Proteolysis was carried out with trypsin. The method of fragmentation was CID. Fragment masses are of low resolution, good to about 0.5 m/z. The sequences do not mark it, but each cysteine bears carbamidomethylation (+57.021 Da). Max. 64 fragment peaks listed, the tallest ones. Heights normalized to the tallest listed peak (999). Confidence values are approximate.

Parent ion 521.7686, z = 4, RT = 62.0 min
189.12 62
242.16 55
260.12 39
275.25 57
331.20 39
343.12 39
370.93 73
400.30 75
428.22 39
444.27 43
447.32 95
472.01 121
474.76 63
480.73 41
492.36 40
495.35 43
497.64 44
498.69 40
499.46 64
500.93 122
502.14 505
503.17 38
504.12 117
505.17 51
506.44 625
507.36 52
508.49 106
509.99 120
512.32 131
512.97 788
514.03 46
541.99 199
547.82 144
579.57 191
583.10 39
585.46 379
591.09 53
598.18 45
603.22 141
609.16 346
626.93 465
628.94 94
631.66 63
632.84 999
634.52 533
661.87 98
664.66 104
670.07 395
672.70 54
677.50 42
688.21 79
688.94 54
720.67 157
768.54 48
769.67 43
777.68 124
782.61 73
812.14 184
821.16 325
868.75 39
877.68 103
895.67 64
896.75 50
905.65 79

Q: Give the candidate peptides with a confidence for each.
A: TSAAISNTASDVKEYVGDKK
Posterior probability: 99%

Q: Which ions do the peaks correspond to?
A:
189.12  b(2)
242.16  b(3)-H2O
260.12  b(3)
275.25  y(2)
331.20  b(4)
444.27  b(5)
447.32  y(4)
547.82  y(15)+++
585.46  y(16)+++
609.16  y(17)+++
632.84  y(18)+++
634.52  y(11)++
661.87  y(19)+++
670.07  y(12)++
720.67  y(13)++
777.68  y(14)++
812.14  y(15)-H2O++
821.16  y(15)++
877.68  y(16)++
905.65  b(18)++

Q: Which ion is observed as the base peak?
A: m/z 632.84 is assigned as y(18)+++, that is, the last 18 residues (AAISNTASDVKEYVGDKK), charge 3+.

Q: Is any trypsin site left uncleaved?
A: The enzyme failed to cut after K13 and K19, giving a count of 2.